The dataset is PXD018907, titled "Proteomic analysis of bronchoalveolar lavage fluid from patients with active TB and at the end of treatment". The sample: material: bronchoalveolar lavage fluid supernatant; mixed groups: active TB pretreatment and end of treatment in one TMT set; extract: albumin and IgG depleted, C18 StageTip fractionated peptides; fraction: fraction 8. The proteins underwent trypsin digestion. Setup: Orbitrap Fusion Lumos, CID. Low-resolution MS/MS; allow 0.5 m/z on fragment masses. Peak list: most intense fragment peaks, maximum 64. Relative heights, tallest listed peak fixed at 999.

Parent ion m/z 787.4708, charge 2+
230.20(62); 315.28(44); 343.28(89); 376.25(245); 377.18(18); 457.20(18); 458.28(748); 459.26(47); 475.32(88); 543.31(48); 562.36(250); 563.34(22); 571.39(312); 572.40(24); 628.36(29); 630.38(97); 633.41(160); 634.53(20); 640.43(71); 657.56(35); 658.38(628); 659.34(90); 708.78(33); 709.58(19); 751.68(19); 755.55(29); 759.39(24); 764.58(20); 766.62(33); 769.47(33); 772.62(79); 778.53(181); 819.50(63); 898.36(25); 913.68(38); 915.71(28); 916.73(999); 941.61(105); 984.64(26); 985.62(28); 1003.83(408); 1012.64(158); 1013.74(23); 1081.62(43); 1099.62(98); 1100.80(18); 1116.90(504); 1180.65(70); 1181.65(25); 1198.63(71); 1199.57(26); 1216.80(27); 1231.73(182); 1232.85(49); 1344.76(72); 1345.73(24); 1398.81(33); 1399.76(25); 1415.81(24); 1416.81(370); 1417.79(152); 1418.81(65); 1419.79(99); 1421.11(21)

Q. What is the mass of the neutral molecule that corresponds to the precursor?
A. The value is 1572.927 Da, the product of (m/z − 1.00728) and 2.

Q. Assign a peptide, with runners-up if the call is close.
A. [TMT6plex]-LDLSPWASVK[TMT6plex]
Chance of being right: 99%

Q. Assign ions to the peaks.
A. 376.25 -> y1; 475.32 -> y2; 562.36 -> y3; 633.41 -> y4; 819.50 -> y5; 916.73 -> y6; 1003.83 -> y7; 1116.90 -> y8; 1231.73 -> y9; 343.28 -> b1; 458.28 -> b2; 571.39 -> b3; 658.38 -> b4; 755.55 -> b5; 941.61 -> b6; 1012.64 -> b7; 1099.62 -> b8; 1198.63 -> b9; 985.62 -> y7-H2O; 640.43 -> b4-H2O; 1081.62 -> b8-H2O; 1180.65 -> b9-H2O; 315.28 -> a1; 543.31 -> a3; 630.38 -> a4; 984.64 -> a7; 778.53 -> p-H2O++; 377.18 -> y1 isotope; 459.26 -> b2 isotope; 563.34 -> y3 isotope; 572.40 -> b3 isotope; 634.53 -> y4 isotope; 659.34 -> b4 isotope; 1013.74 -> b7 isotope; 1100.80 -> b8 isotope; 1181.65 -> b9-H2O isotope; 1199.57 -> b9 isotope; 1232.85 -> y9 isotope

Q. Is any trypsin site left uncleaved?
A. No missed cleavages.

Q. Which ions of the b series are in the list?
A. b1, b2, b3, b4, b5, b6, b7, b8 and b9.

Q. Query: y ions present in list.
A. y1, y2, y3, y4, y5, y6, y7, y8 and y9.

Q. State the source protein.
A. Lactoperoxidase (LPO, P22079), residues 702 to 711.